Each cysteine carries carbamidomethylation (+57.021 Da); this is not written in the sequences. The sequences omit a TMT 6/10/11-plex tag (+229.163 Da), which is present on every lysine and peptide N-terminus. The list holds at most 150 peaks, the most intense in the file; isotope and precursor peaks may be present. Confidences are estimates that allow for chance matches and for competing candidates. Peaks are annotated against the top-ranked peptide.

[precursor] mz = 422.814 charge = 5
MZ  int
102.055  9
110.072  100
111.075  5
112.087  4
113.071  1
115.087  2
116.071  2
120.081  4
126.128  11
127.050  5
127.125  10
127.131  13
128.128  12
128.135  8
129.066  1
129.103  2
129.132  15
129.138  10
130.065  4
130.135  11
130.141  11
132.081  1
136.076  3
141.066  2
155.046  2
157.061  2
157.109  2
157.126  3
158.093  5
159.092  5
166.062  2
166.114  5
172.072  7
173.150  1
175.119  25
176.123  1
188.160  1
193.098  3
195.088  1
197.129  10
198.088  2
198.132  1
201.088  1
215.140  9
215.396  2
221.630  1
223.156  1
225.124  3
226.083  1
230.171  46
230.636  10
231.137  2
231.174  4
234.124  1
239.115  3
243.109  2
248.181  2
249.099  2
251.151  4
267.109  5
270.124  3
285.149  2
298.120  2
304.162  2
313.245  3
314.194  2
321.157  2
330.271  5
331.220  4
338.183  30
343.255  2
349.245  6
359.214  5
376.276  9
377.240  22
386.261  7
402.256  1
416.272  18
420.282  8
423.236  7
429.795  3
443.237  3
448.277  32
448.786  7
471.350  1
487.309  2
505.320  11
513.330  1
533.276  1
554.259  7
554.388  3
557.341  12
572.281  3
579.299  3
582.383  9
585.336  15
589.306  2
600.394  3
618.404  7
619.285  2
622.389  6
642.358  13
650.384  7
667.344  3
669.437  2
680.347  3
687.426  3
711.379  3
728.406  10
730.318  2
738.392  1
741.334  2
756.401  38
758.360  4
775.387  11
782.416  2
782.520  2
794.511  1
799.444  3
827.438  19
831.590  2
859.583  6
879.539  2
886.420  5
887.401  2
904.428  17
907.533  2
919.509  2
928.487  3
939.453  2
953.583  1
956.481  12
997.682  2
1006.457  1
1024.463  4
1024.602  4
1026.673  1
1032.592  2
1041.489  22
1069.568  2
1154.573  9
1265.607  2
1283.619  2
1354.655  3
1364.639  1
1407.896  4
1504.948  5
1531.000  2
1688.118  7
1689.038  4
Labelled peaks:
m/z 110.072: imm. H
m/z 230.171: cleaved tag
m/z 756.401: b5
m/z 448.277: b2
m/z 175.119: y1
m/z 1041.489: y7
m/z 377.240: b1
m/z 827.438: b6
m/z 904.428: y6
m/z 585.336: b3
m/z 129.132: tag reporter
m/z 642.358: b4
m/z 127.131: tag reporter
m/z 956.481: b7
m/z 128.128: tag reporter
m/z 557.341: a3
m/z 775.387: y5
m/z 130.135: tag reporter
m/z 130.141: tag reporter
m/z 126.128: tag reporter
m/z 127.125: tag reporter
m/z 129.138: tag reporter
m/z 230.636: y3(2+)
m/z 728.406: a5
m/z 102.055: imm. E
m/z 1154.573: y8
m/z 128.135: tag reporter
m/z 420.282: a2
m/z 172.072: internal GN
m/z 349.245: a1
m/z 111.075: imm. H iso1
m/z 159.092: imm. W
m/z 158.093: y1-17
m/z 886.420: y6-18
m/z 267.109: internal HE
m/z 166.114: y2(2+)
m/z 112.087: imm. R-17
m/z 120.081: imm. F
m/z 331.220: y2
m/z 231.174: cleaved tag iso1
m/z 251.151: internal LH
m/z 1024.463: y7-17
m/z 758.360: y5-17
m/z 572.281: y4-17
m/z 1354.655: y10
m/z 443.237: y3-17
m/z 928.487: a7
m/z 239.115: internal HE-28
m/z 799.444: a6
m/z 1283.619: y9
m/z 314.194: y2-17
m/z 1265.607: y9-18
m/z 887.401: y6-17
m/z 231.137: y3(2+) iso1
m/z 939.453: b7-17
m/z 243.109: internal GNA
m/z 1069.568: b8
m/z 589.306: y4
m/z 249.099: internal HE-18
m/z 157.109: y1-18
m/z 176.123: y1 iso1
m/z 201.088: internal AE
m/z 195.088: internal HG
m/z 223.156: internal LH-28
m/z 738.392: b5-18
m/z 221.630: y3-18(2+)
Candidate peptides:
1. FAHGNAELHEWEERR (secure)
PTMs: only the fixed ones
Elemental formula: C90[13C]4H137N28[15N]O27
Bond coverage: 14 of 14
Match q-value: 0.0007
Neutral mass: 2109.034 Da
Residues whose order the peaks leave open: none

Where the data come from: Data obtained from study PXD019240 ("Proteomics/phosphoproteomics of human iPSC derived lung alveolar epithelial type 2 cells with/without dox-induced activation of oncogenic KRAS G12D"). Taxon: Homo sapiens. The sample: strain: iPSC line with NKX2-1 GFP and SFTPC tdTomato reporters; material: iPSC-derived alveolar epithelial type 2 cells; genotype: doxycycline-inducible KRAS G12D in AAVS1; extract: whole proteome; tmt mix: doxycycline vs vehicle. For digestion, trypsin was used. Acquisition was done on Q Exactive HF-X. Processing: isotope clusters collapsed and converted to charge 1; other peaks left as measured.